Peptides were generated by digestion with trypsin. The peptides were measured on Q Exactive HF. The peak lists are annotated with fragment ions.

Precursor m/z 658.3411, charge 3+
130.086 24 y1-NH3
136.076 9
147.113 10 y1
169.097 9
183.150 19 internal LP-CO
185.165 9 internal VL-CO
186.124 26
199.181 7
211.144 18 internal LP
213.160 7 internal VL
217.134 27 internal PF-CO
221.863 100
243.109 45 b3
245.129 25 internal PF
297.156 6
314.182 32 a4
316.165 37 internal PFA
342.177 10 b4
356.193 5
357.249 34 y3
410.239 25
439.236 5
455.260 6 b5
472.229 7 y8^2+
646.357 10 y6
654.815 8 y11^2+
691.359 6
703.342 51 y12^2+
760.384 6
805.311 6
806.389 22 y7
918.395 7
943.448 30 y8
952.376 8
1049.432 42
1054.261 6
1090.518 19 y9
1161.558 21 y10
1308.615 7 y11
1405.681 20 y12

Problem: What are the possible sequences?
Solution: GANVLLPFAFHC[Carbamidomethyl]TGMPIK
Certainty: 99%